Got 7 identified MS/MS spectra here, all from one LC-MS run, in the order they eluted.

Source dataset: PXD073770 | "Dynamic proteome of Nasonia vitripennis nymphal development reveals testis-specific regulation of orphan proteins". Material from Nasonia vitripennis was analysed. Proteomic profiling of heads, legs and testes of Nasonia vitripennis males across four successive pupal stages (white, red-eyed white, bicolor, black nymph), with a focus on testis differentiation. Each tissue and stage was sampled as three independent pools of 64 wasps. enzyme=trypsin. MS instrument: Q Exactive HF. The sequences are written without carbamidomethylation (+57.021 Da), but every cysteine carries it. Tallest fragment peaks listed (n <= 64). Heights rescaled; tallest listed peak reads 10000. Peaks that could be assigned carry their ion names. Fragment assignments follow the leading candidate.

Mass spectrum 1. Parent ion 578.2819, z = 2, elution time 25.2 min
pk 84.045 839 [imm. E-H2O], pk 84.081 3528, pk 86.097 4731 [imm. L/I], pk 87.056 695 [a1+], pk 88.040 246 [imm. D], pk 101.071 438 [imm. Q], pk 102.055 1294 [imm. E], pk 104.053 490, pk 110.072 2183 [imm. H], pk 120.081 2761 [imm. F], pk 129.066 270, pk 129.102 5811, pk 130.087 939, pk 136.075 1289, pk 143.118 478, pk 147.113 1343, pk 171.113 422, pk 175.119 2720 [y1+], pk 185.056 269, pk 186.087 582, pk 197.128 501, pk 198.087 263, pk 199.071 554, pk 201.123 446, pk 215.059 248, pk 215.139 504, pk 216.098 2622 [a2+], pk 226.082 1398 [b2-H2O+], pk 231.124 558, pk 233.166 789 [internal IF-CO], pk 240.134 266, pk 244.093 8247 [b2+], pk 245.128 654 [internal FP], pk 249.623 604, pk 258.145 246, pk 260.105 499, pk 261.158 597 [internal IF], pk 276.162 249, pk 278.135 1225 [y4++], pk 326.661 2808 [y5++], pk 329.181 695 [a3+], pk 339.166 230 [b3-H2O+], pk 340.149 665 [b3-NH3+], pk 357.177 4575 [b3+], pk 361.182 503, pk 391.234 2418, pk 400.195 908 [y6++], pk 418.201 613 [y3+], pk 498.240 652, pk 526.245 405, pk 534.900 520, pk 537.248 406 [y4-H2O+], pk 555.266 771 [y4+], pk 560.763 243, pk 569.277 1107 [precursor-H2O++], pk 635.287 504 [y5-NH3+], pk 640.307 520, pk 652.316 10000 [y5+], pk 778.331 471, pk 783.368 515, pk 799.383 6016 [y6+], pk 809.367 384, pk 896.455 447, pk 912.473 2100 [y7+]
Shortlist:
#1 NEIFPHQDR, probability 99%
Bonds covered: 6 of 8 | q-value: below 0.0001 | Species: Nasonia vitripennis | Measured neutral mass: 1154.549 Da

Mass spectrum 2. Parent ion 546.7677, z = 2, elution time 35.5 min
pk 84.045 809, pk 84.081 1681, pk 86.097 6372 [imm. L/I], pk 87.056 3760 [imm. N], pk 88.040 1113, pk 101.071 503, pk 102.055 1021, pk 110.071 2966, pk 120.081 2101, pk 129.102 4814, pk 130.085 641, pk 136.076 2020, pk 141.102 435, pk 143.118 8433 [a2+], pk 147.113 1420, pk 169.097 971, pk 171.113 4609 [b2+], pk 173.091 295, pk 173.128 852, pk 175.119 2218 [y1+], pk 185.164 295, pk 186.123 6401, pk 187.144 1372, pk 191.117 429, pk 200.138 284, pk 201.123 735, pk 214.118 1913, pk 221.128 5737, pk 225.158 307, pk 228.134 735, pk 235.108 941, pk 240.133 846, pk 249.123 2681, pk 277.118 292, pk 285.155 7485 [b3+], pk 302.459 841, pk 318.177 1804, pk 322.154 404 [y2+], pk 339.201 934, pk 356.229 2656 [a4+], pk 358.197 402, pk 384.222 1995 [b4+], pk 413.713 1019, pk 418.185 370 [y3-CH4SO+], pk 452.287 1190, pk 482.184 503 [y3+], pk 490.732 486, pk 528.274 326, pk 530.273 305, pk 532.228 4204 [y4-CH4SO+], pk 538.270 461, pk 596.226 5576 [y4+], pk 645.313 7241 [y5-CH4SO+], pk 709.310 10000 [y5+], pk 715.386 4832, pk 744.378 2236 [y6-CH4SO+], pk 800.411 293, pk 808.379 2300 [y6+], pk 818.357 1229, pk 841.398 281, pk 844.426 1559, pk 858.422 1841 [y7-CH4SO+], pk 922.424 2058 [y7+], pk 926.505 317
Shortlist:
#1 GLNVINCM(ox)R, probability 99%
Bonds covered: 7 of 8 | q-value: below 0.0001 | Species: Nasonia vitripennis | Measured neutral mass: 1091.521 Da

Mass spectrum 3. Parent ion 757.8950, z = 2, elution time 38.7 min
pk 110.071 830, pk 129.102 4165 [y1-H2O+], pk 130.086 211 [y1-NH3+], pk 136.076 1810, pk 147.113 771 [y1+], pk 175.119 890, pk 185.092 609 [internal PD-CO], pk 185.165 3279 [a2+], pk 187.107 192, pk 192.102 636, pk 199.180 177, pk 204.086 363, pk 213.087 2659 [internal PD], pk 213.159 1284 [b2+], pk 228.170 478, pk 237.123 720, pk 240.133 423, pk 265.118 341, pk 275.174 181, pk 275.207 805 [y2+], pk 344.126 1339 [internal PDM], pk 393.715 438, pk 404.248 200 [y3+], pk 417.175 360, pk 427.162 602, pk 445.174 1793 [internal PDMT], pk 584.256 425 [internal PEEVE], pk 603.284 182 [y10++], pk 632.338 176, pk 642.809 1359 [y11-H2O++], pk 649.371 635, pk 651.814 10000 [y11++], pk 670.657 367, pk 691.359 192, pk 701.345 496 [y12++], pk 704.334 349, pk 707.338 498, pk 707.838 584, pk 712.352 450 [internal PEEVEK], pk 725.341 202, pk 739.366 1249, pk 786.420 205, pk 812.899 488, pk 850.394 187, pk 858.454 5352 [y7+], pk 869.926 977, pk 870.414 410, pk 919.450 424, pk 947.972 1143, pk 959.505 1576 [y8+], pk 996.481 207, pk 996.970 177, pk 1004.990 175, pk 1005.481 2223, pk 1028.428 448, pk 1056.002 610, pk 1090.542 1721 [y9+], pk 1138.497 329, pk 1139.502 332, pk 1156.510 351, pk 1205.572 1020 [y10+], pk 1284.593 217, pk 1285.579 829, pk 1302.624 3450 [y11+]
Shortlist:
#1 IVPDMTPEEVEKK, probability 99%
Bonds covered: 9 of 12 | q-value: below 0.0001 | Species: Nasonia vitripennis | Measured neutral mass: 1513.775 Da

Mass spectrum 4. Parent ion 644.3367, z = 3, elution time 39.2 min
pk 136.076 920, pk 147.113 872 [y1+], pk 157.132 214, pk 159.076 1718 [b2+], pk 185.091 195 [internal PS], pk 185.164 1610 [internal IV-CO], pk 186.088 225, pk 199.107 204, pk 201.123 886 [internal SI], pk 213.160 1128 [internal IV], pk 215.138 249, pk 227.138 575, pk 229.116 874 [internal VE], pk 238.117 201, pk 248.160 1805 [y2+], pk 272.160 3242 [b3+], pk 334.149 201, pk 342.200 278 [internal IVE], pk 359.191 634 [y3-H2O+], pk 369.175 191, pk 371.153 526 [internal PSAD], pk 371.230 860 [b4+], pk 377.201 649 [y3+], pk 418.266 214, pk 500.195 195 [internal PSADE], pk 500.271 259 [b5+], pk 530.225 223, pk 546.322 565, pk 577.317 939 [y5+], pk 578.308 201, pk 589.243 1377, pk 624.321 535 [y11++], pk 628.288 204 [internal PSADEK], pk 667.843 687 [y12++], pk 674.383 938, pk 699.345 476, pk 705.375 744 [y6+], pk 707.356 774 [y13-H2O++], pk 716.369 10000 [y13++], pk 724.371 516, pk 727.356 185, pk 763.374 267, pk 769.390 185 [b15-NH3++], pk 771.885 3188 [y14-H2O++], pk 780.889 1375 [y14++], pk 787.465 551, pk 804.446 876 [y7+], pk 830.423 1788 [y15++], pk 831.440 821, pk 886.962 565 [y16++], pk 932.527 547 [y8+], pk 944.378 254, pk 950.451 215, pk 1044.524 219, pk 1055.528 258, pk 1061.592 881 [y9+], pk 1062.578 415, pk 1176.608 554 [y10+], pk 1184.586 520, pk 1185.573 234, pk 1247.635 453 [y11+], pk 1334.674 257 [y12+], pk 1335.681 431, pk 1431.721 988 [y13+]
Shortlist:
#1 SAIVEPSADEKVQSIETK, probability 99%
Bonds covered: 15 of 17 | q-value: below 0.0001 | Species: Nasonia vitripennis | Measured neutral mass: 1929.988 Da

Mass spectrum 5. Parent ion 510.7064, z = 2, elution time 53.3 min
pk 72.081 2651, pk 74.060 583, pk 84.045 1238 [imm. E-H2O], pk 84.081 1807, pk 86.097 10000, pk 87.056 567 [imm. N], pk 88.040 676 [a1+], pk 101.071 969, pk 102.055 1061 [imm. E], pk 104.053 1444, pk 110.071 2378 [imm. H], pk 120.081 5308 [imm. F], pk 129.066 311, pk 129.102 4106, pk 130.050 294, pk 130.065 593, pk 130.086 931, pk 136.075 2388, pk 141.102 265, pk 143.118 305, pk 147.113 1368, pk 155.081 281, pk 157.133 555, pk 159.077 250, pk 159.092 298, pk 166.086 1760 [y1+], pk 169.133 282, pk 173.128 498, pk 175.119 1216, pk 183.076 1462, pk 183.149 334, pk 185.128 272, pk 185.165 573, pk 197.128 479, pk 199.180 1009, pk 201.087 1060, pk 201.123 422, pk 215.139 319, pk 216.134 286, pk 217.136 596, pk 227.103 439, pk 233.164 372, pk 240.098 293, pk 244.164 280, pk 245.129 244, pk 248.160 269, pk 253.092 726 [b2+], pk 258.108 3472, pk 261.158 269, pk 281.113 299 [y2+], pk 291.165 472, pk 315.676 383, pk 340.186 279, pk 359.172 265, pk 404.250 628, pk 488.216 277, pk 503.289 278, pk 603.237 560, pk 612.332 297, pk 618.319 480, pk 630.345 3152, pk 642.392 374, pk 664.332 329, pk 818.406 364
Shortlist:
#1 DHPFNEDF, probability 90%
Bonds covered: 3 of 7 | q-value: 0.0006 | Species: Nasonia vitripennis | Measured neutral mass: 1019.398 Da

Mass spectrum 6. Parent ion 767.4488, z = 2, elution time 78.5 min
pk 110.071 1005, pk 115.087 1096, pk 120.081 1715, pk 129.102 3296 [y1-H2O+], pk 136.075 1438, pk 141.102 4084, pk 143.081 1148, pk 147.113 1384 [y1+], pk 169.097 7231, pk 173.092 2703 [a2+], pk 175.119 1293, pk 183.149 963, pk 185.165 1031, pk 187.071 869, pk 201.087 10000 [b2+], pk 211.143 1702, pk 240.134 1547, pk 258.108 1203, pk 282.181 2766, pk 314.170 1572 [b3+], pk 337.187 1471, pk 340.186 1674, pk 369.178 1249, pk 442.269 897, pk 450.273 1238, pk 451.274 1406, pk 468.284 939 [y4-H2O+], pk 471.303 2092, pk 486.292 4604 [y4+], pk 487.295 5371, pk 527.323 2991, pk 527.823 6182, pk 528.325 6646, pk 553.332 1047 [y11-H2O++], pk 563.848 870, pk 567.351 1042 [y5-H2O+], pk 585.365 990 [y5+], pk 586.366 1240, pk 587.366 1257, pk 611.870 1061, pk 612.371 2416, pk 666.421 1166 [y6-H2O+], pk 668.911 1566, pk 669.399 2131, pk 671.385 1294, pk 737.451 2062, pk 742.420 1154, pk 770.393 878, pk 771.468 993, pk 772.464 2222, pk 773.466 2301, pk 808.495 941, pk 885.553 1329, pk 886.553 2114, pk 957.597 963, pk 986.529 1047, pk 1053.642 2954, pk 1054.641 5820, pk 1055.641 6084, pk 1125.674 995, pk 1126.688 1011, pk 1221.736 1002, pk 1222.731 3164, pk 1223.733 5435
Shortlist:
#1 AELPAPALSVVPLEK, probability 90%
Bonds covered: 5 of 14 | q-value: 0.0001 | Species: Nasonia vitripennis | Measured neutral mass: 1532.883 Da

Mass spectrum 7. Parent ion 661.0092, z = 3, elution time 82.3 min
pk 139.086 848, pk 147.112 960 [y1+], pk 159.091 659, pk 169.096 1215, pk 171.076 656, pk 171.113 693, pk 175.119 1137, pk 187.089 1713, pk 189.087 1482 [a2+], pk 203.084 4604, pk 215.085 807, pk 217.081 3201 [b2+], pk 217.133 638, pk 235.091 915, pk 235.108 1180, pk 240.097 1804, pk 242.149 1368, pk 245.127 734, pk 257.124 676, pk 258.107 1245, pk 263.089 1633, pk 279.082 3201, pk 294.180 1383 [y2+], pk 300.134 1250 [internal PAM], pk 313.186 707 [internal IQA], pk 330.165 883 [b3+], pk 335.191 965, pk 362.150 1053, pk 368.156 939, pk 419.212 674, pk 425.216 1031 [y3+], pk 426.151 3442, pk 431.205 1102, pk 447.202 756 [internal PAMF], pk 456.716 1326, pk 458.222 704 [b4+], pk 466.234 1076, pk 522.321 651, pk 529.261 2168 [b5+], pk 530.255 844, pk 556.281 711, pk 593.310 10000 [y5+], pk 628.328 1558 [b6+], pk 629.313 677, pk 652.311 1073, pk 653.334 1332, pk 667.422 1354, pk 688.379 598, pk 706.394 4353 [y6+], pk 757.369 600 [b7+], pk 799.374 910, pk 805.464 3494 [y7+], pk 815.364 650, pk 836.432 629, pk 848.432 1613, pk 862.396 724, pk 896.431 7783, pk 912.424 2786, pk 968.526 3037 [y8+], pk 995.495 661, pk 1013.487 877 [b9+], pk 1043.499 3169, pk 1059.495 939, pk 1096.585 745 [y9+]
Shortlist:
#1 SEIQAVEQQYVIPAMFK, probability 99%
Bonds covered: 14 of 16 | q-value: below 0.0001 | Species: Nasonia vitripennis | Measured neutral mass: 1980.006 Da
Probable second peptide in the scan: MM(ox)FPFWMSTK, charge 2, m/z 661.29; its peaks: 279.082 b2+, 335.191 y3+, 426.151 b3+, 466.234 y4+, 652.311 y5+, 799.374 y6+, 896.431 y7+, 1043.499 y8+